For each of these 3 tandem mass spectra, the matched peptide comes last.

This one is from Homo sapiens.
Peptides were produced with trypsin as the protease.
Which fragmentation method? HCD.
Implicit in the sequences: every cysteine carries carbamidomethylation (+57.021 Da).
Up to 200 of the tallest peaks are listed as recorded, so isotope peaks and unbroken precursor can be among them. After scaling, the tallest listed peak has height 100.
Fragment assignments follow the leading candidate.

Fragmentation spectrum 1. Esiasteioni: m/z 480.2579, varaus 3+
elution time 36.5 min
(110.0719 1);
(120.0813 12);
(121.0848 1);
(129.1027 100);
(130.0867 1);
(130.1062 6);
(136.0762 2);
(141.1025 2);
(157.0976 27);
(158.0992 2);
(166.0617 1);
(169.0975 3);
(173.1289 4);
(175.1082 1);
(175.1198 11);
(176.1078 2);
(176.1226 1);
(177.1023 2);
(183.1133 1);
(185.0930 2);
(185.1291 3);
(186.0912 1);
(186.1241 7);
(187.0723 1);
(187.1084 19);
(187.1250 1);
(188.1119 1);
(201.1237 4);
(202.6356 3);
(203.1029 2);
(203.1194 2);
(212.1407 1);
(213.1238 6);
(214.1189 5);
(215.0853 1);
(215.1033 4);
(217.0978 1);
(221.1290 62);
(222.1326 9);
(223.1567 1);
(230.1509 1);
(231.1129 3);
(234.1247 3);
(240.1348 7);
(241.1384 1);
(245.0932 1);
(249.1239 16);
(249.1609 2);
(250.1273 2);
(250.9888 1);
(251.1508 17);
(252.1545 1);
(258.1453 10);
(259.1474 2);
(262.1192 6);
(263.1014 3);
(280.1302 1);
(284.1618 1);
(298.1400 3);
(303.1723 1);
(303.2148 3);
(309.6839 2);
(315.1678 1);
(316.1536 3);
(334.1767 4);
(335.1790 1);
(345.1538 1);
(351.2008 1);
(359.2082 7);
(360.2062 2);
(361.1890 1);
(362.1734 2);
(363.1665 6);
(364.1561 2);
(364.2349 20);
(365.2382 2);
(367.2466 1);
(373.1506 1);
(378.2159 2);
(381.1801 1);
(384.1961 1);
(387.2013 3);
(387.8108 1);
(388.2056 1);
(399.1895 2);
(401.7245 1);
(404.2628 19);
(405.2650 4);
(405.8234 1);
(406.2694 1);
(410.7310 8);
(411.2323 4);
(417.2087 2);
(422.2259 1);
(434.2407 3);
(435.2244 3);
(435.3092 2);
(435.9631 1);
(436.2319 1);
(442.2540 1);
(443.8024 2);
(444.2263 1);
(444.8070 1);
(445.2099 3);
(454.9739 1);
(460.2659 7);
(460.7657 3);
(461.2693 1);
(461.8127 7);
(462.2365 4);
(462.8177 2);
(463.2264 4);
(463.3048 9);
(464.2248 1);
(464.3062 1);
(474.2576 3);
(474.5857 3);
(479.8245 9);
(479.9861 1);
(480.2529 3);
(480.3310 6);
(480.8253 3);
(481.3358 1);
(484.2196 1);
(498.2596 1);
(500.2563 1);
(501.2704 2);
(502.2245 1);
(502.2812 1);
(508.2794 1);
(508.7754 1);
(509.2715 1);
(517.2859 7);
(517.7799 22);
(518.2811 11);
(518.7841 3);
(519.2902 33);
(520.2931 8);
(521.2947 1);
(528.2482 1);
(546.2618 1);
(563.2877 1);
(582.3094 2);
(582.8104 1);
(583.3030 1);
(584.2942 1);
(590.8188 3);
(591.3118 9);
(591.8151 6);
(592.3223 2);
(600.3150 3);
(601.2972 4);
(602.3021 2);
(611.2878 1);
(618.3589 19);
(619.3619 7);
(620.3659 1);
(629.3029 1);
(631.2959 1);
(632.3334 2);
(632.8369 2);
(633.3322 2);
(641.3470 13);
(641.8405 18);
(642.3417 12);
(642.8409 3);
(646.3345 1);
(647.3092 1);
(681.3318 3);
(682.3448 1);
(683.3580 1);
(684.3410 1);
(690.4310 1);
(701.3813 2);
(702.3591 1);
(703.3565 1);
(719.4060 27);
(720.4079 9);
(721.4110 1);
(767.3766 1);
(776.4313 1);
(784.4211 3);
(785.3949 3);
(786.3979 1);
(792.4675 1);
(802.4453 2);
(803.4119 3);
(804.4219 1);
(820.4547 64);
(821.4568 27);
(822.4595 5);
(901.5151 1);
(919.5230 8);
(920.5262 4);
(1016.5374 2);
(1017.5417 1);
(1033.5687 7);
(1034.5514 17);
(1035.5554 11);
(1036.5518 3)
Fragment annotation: [(175.1198, "y(1) +R"), (303.2148, "y(2) +K"), (404.2628, "y(3) +T"), (202.6356, "y(3)++"), (519.2902, "y(4) +D"), (618.3589, "y(5) +V"), (309.6839, "y(5)++"), (719.4060, "y(6) +T"), (360.2062, "y(6)++"), (820.4547, "y(7) +T"), (410.7310, "y(7)++"), (919.5230, "y(8) +V"), (460.2659, "y(8)++"), (1034.5514, "y(9) +N(deam)"), (517.7799, "y(9)++"), (591.3118, "y(10)++ +F"), (641.8405, "y(11)++ +T"), (157.0976, "b(2) +GV"), (258.1453, "b(3) +T"), (351.2008, "y(6)-H2O++"), (802.4453, "y(7)-H2O"), (401.7245, "y(7)-H2O++"), (901.5151, "y(8)-H2O"), (1016.5374, "y(9)-H2O"), (508.7754, "y(9)-H2O++"), (582.3094, "y(10)-H2O++"), (240.1348, "b(3)-H2O"), (387.2013, "b(4)-H2O"), (601.2972, "b(6)-H2O"), (129.1027, "a(2)"), (230.1509, "a(3)"), (474.2576, "p-H2O+++"), (474.5857, "p-NH3+++"), (173.1289, "int. VT-CO"), (175.1082, "int. TT-CO"), (183.1133, "int. VT-H2O"), (185.0930, "int. TT-H2O"), (187.1084, "int. N(deam)V-CO"), (201.1237, "int. VT"), (203.1029, "int. TT"), (215.1033, "int. N(deam)V"), (221.1290, "int. TF-CO"), (231.1129, "int. TF-H2O"), (249.1239, "int. TF"), (263.1014, "int. FN(deam)"), (298.1400, "int. N(deam)VT-H2O"), (316.1536, "int. N(deam)VT"), (362.1734, "int. FN(deam)V"), (120.0813, "imm. F"), (121.0848, "imm. F iso1"), (130.1062, "a(2) iso1"), (158.0992, "b(2) iso1"), (176.1226, "y(1) iso1"), (188.1119, "int. N(deam)V-CO iso1"), (222.1326, "int. TF-CO iso1"), (241.1384, "b(3)-H2O iso1"), (250.1273, "int. TF iso1"), (259.1474, "b(3) iso1"), (388.2056, "b(4)-H2O iso1"), (405.2650, "y(3) iso1"), (406.2694, "y(3) iso2"), (411.2323, "y(7)++ iso1"), (460.7657, "y(8)++ iso1"), (461.2693, "y(8)++ iso2"), (518.2811, "y(9)++ iso1"), (518.7841, "y(9)++ iso2"), (520.2931, "y(4) iso1"), (521.2947, "y(4) iso2"), (582.8104, "y(10)-H2O++ iso1"), (591.8151, "y(10)++ iso1"), (592.3223, "y(10)++ iso2"), (602.3021, "b(6)-H2O iso1"), (619.3619, "y(5) iso1"), (620.3659, "y(5) iso2"), (642.3417, "y(11)++ iso1"), (642.8409, "y(11)++ iso2"), (720.4079, "y(6) iso1"), (721.4110, "y(6) iso2"), (821.4568, "y(7) iso1"), (822.4595, "y(7) iso2"), (920.5262, "y(8) iso1"), (1017.5417, "y(9)-H2O iso1"), (1035.5554, "y(9) iso1"), (1036.5518, "y(9) iso2")]
Sequences that fit:
1. GVTFN(deam)VTTVDTKR | 95%
From protein: Chloride intracellular channel protein 1 (CLIC1, O00299)
Residues: 38-50

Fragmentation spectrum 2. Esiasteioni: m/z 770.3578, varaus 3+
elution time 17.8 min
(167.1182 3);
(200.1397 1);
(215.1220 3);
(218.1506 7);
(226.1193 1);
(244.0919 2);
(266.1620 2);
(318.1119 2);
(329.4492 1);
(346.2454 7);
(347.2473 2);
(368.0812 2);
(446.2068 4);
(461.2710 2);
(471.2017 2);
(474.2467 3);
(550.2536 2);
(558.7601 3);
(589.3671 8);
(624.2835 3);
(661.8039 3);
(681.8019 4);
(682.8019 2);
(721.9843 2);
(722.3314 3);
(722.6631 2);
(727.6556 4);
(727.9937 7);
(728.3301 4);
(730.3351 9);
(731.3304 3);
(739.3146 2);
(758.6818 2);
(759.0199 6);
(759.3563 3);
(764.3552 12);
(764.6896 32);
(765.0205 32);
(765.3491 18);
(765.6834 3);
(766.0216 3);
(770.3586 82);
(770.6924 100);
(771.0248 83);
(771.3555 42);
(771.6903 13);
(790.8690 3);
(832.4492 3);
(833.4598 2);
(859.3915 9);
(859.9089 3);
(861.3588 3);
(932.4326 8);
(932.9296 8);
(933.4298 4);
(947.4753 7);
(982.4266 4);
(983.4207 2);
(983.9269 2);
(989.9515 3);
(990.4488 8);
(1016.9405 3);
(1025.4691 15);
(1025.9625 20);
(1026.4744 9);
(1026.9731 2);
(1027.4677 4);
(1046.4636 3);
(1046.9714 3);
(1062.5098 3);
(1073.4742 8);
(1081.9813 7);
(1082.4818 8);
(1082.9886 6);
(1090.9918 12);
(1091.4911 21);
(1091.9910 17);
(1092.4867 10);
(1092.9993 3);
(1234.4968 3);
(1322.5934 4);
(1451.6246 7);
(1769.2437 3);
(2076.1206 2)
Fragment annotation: [(218.1506, "y(2) +AK"), (346.2454, "y(3) +K"), (461.2710, "y(4) +D"), (589.3671, "y(5) +K"), (832.4492, "y(7) +QD"), (947.4753, "y(8) +D"), (474.2467, "y(8)++"), (1062.5098, "y(9) +D"), (1322.5934, "y(11) +EM"), (661.8039, "y(11)++"), (1451.6246, "y(12) +E"), (932.4326, "y(15)++ +FHK"), (989.9515, "y(16)++ +D"), (1025.4691, "y(17)++ +A"), (1090.9918, "y(18)++ +M"), (727.6556, "y(18)+++"), (446.2068, "b(4)"), (730.3351, "b(6) +FH"), (558.7601, "b(9)++ +KEE"), (624.2835, "b(10)++ +M"), (681.8019, "b(11)++ +D"), (739.3146, "b(12)++ +D"), (982.4266, "b(16)++"), (1046.4636, "b(17)++ +K"), (1081.9813, "b(18)++ +A"), (200.1397, "y(2)-H2O"), (1016.9405, "y(17)-NH3++"), (550.2536, "b(9)-NH3++"), (1073.4742, "b(18)-NH3++"), (764.3552, "p-H2O+++"), (764.6896, "p-NH3+++"), (770.3586, "p+++"), (244.0919, "int. DQ"), (266.1620, "int. HK"), (318.1119, "int. MAD"), (471.2017, "int. ADFH"), (347.2473, "y(3) iso1"), (727.9937, "y(18)+++ iso1"), (728.3301, "y(18)+++ iso2"), (765.0205, "p-NH3+++ iso1"), (765.3491, "p-NH3+++ iso2"), (765.6834, "p-NH3+++ iso3"), (770.6924, "p+++ iso1"), (771.0248, "p+++ iso2"), (771.3555, "p+++ iso3"), (833.4598, "y(7) iso1"), (932.9296, "y(15)++ iso1"), (933.4298, "y(15)++ iso2"), (1025.9625, "y(17)++ iso1"), (1046.9714, "b(17)++ iso1"), (1082.4818, "b(18)++ iso1"), (1082.9886, "b(18)++ iso2"), (1091.4911, "y(18)++ iso1"), (1091.9910, "y(18)++ iso2"), (1092.4867, "y(18)++ iso3")]
Sequences that fit:
1. KMADFHKEEMDDQDKDKAK | 99%
From protein: Thyroid hormone receptor-associated protein 3 (THRAP3, Q9Y2W1)
Residues: 421-439

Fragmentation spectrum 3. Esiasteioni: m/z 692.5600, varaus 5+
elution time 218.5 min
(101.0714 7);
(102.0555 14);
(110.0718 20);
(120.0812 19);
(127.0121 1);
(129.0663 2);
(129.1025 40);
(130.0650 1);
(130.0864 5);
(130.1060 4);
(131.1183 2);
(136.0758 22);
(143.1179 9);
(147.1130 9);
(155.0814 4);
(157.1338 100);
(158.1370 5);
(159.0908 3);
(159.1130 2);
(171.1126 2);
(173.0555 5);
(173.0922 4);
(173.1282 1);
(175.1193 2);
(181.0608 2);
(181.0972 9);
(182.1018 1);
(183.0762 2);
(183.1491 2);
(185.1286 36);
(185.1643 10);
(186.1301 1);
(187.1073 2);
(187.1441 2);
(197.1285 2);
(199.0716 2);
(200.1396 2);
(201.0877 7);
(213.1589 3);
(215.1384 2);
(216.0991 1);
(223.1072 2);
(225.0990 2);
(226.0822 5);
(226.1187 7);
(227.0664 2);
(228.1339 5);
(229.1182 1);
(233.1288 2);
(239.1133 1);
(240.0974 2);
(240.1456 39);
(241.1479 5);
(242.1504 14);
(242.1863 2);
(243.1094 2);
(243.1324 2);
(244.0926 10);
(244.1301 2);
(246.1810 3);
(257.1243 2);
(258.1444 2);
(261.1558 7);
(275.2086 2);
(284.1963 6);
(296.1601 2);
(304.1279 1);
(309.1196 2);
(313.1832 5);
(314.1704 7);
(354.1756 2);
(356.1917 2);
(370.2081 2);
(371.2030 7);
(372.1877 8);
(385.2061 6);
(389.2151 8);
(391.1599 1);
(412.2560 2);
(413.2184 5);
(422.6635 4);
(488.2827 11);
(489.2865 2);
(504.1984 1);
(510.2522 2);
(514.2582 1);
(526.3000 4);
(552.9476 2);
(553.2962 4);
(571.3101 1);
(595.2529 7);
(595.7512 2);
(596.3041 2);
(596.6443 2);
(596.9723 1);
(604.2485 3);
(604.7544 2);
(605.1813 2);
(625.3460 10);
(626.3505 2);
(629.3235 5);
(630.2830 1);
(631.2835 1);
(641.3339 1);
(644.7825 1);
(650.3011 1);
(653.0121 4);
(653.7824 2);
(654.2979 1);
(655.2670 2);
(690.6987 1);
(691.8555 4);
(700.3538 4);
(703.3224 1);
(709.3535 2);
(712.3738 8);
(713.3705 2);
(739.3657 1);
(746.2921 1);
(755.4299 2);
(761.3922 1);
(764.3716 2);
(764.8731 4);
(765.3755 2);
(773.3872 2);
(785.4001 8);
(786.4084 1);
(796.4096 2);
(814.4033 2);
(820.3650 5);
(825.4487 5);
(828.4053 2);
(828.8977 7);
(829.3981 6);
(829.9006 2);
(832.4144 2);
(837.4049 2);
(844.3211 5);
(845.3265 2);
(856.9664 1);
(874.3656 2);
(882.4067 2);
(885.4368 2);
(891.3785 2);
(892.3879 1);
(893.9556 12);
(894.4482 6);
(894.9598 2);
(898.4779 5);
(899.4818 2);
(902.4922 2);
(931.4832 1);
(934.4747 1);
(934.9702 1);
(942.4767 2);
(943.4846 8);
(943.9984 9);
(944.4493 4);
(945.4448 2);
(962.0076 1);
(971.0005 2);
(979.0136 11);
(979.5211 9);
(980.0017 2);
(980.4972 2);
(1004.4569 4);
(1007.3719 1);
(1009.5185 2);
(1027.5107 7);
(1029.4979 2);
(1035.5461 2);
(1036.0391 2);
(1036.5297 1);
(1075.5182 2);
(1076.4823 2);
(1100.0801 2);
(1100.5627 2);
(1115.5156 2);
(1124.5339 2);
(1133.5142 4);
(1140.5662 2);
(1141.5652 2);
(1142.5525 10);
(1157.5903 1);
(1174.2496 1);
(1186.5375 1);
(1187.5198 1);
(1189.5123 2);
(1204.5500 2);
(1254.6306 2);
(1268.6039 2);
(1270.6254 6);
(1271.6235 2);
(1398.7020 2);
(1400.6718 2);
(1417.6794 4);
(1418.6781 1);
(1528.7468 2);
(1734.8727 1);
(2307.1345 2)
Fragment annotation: [(147.1130, "y(1) +K"), (261.1558, "y(2) +N"), (389.2151, "y(3) +Q"), (488.2827, "y(4) +V"), (625.3460, "y(5) +H"), (712.3738, "y(6) +S"), (825.4487, "y(7) +L"), (1027.5107, "y(9) +SD"), (514.2582, "y(9)++"), (1142.5525, "y(10) +D"), (1270.6254, "y(11) +K"), (1417.6794, "y(12) +F"), (709.3535, "y(12)++"), (773.3872, "y(13)++ +Q"), (837.4049, "y(14)++ +Q"), (893.9556, "y(15)++ +L"), (596.3041, "y(15)+++"), (943.4846, "y(16)++ +V"), (629.3235, "y(16)+++"), (979.0136, "y(17)++ +A"), (653.0121, "y(17)+++"), (1035.5461, "y(18)++ +L"), (690.6987, "y(18)+++"), (185.1286, "b(2) +AI"), (314.1704, "b(3) +E"), (385.2061, "b(4) +A"), (755.4299, "b(7) +LKE"), (902.4922, "b(8) +F"), (129.1025, "y(1)-H2O"), (130.0864, "y(1)-NH3"), (244.1301, "y(2)-NH3"), (371.2030, "y(3)-H2O"), (372.1877, "y(3)-NH3"), (1009.5185, "y(9)-H2O"), (1124.5339, "y(10)-H2O"), (1400.6718, "y(12)-NH3"), (700.3538, "y(12)-H2O++"), (1528.7468, "y(13)-NH3"), (764.3716, "y(13)-H2O++"), (764.8731, "y(13)-NH3++"), (828.4053, "y(14)-H2O++"), (828.8977, "y(14)-NH3++"), (885.4368, "y(15)-NH3++"), (934.4747, "y(16)-H2O++"), (296.1601, "b(3)-H2O"), (650.3011, "b(12)-H2O++"), (157.1338, "a(2)"), (129.0663, "int. GA"), (143.1179, "int. AV-CO"), (171.1126, "int. AV"), (173.0555, "int. DG"), (173.0922, "int. EA-CO"), (183.0762, "int. EA-H2O"), (185.1643, "int. VL-CO"), (200.1396, "int. VQ-CO"), (201.0877, "int. EA"), (213.1589, "int. VL"), (215.1384, "int. IE-CO"), (216.0991, "int. NE-CO"), (225.0990, "int. SH"), (226.0822, "int. NE-H2O"), (228.1339, "int. VQ"), (229.1182, "int. DL"), (242.1504, "int. LQ"), (242.1863, "int. LK"), (243.1094, "int. QN"), (243.1324, "int. IE"), (244.0926, "int. NE"), (257.1243, "int. QQ"), (258.1444, "int. KE"), (284.1963, "int. LAV"), (370.2081, "int. LQQ"), (391.1599, "int. EFN"), (412.2560, "int. AVLQ"), (101.0714, "imm. Q"), (102.0555, "imm. E"), (110.0718, "imm. H"), (120.0812, "imm. F"), (130.1060, "y(1)-H2O iso1"), (158.1370, "a(2) iso1"), (186.1301, "b(2) iso1"), (489.2865, "y(4) iso1"), (596.6443, "y(15)+++ iso1"), (626.3505, "y(5) iso1"), (713.3705, "y(6) iso1"), (765.3755, "y(13)-NH3++ iso1"), (829.3981, "y(14)-NH3++ iso1"), (829.9006, "y(14)-NH3++ iso2"), (934.9702, "y(16)-H2O++ iso1"), (979.5211, "y(17)++ iso1"), (1036.0391, "y(18)++ iso1"), (1271.6235, "y(11) iso1"), (1418.6781, "y(12) iso1")]
Sequences that fit:
1. AIEALKEFNEDGALAVLQQFKDSDLSHVQNK isolated at M+1 | 90%
From protein: Heterogeneous nuclear ribonucleoprotein Q (SYNCRIP, O60506)
Residues: 61-91